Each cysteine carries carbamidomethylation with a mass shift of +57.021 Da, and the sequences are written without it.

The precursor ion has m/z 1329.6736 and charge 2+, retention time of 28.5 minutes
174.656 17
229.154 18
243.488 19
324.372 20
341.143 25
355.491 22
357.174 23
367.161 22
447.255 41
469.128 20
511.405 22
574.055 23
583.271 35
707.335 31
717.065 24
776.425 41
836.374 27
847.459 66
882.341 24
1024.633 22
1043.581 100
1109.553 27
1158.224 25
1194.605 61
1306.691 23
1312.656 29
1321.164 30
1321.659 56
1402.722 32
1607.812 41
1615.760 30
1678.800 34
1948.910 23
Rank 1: GVNPENLEAKGFGSSQPVASNKTAAGK
Certainty: 0.90
Theoretical neutral mass: 2657.3409 Da | Explained intensity: 59% | Cleavages seen: 7 of 26 | Protein: OmpA/MotB domain protein (Fjoh_0697, A5FM39) | Protein positions: 442-468 | Protein's organism: Flavobacterium johnsoniae | Precursor neutral mass: 2657.333 Da | Stretches of unproven order: G1-N3, P4-G11, G13-Q16, P17-V18, S20-K22, T23-K27
Marked peaks:
NPE internal	341.143
ENL internal	357.174
y5	447.255
PENLE internal	583.271
b7-NH3	707.335
y8	776.425
b8-NH3	836.374
y9	847.459
y11	1043.581
b11	1109.553
y24^2	1194.605
precursor-NH3^2	1321.164
precursor-NH3^2 13C	1321.659
y15	1402.722
b16	1615.760

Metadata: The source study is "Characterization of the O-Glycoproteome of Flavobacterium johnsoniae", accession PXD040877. This one is from Flavobacterium johnsoniae UW101. Conditions of this sample: strain: UW101; extract: SDS-PAGE gel bands, trypsin digest. Proteolysis: trypsin. Spectra were acquired on Orbitrap Fusion Lumos.